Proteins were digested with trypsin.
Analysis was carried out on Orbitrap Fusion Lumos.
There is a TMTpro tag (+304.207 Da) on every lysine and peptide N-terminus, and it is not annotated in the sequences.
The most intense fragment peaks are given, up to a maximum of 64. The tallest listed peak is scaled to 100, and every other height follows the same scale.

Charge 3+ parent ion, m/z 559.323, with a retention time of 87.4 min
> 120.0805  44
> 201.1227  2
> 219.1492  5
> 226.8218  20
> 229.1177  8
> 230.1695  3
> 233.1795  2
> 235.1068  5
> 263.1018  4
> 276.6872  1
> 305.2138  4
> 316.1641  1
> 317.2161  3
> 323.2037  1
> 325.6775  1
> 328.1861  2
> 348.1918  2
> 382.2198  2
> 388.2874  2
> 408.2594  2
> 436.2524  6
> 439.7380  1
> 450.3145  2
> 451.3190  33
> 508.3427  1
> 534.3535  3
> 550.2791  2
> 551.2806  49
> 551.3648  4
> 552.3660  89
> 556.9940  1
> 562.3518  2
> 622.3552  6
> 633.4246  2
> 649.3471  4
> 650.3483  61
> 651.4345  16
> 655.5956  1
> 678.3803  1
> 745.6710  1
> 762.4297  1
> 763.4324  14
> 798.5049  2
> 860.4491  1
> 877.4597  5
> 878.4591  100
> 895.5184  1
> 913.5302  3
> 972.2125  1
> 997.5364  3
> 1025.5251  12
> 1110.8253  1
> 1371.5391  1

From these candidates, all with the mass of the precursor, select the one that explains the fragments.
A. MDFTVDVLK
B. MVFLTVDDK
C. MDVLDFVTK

(C)
Compare the matched b and y ions: 3 for A, 2 for B and 12 for C.

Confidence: confident
Fragment matches:
451.3190 → y1
552.3660 → y2
276.6872 → y2++
651.4345 → y3
798.5049 → y4
913.5302 → y5
436.2524 → b1
551.2806 → b2
650.3483 → b3
763.4324 → b4
878.4591 → b5
1025.5251 → b6
534.3535 → y2-H2O
633.4246 → y3-H2O
317.2161 → y3-H2O++
895.5184 → y5-H2O
860.4491 → b5-H2O
408.2594 → a1
622.3552 → a3
997.5364 → a6
201.1227 → int. VT
229.1177 → int. LD
235.1068 → int. DF-CO
263.1018 → int. DF
328.1861 → int. DVL
348.1918 → int. FVT
120.0805 → imm(F)
305.2138 → intact tag